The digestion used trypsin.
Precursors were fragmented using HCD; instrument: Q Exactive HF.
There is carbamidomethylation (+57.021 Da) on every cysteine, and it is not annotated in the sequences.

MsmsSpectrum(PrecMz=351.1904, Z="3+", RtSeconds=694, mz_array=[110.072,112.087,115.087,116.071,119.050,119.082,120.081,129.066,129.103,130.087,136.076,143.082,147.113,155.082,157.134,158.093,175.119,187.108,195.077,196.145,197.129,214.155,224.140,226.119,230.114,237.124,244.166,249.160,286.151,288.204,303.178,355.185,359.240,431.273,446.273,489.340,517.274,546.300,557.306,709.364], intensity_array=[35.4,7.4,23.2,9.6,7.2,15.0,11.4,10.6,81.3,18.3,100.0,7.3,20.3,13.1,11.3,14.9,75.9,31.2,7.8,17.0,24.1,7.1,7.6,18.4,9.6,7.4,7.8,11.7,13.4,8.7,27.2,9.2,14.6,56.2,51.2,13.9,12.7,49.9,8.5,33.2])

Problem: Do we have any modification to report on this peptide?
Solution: Negative.

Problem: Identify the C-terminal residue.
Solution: Arginine [R].

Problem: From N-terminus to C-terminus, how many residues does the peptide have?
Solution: The peptide is 8 residues long.

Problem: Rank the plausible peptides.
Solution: TQLYDKQR (99%)

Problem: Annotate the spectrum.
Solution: 175.119 is y(1), 303.178 is y(2), 431.273 is y(3), 546.300 is y(4), 709.364 is y(5), 355.185 is y(5)++, 237.124 is y(5)+++, 230.114 is b(2), 158.093 is y(1)-NH3, 286.151 is y(2)-NH3, 112.087 is imm(R-NH3), 136.076 is imm(Y)